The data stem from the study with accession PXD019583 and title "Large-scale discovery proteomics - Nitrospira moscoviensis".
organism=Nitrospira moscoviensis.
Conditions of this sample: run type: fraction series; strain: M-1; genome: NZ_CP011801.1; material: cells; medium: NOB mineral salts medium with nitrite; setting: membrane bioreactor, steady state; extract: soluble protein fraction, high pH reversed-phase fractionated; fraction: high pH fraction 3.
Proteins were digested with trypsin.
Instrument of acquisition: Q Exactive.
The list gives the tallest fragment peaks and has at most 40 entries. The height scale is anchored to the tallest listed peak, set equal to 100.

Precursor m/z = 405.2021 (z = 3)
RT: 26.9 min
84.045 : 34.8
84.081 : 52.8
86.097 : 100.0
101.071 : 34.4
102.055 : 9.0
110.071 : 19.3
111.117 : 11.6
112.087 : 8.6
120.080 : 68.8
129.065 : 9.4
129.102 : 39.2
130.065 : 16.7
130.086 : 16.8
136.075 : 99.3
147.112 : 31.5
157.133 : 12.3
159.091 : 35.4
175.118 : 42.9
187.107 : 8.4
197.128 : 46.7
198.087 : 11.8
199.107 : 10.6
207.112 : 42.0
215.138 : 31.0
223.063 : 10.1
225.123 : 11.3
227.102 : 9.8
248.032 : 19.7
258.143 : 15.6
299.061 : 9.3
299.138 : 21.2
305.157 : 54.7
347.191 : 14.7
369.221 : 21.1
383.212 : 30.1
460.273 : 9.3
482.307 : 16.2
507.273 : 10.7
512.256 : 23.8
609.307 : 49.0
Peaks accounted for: y1 at 175.118, y3 at 383.212, y4 at 512.256, y5 at 609.307, y5++ at 305.157, b2-H2O at 225.123, a1 at 102.055, a2 at 215.138, imm(E-H2O) at 84.045, imm(L/I) at 86.097, imm(Q) at 101.071, imm(H) at 110.071, imm(R-NH3) at 112.087, imm(F) at 120.080
First choice: ELQSFPEAHR, probability 90%
Mass error: -3.5 ppm; Intensity explained: 46%; Protein: Phenylalanine--tRNA ligase alpha subunit (pheS, A0A0K2G826); Protein positions: 166-175; Observed mass: 1212.584 Da; Order not shown by the fragments: E1-F5, A8-H9